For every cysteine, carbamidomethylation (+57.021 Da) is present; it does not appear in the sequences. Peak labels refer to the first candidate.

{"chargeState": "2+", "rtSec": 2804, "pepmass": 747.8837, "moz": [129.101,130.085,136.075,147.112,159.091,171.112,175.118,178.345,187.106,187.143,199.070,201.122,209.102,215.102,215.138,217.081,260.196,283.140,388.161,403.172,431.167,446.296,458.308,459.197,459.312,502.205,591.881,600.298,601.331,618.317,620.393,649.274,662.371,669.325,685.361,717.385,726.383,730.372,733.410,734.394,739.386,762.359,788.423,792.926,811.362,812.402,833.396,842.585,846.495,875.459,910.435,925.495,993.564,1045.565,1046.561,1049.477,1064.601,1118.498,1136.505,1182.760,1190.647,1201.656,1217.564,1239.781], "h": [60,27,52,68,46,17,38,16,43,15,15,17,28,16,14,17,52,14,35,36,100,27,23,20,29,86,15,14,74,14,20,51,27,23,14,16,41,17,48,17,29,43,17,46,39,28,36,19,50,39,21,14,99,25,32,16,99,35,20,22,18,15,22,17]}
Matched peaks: 147.112 (y1), 260.196 (y2), 446.296 (y4), 662.371 (y6), 733.410 (y7), 846.495 (y8), 993.564 (y9), 1064.601 (y10), 1201.656 (y11), 601.331 (y11(2+)), 431.167 (b3), 502.205 (b4), 649.274 (b5), 762.359 (b6), 833.396 (b7), 1049.477 (b9), 1136.505 (b10), 129.101 (y1-H2O), 130.085 (y1-NH3), 1118.498 (b10-H2O), 1217.564 (b11-H2O), 403.172 (a3), 187.106 (int(SV)), 199.070 (int(SE-H2O)), 209.102 (int(HA)), 217.081 (int(SE)), 136.075 (immonium Y)
Proposed peptide: (carb)-SYHAFLASESVIK, 90%
Formula: C68H103N17O21 | Intensity explained: 59% | Bond coverage: 10 of 12 | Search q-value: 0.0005 | Protein: Large ribosomal subunit protein uL1y (RPL10AB, P59230) | Residues: 105-117 | Species: Arabidopsis thaliana | Neutral mass: 1493.753 Da

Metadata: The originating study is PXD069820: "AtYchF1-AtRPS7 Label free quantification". Sample from Arabidopsis thaliana. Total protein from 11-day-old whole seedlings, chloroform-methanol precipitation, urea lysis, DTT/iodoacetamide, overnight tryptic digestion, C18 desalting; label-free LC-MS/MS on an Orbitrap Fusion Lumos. The sample: material: whole seedlings; time: 11 days old. The digest was prepared with trypsin. Instrument: Orbitrap Fusion Lumos; fragmentation: HCD.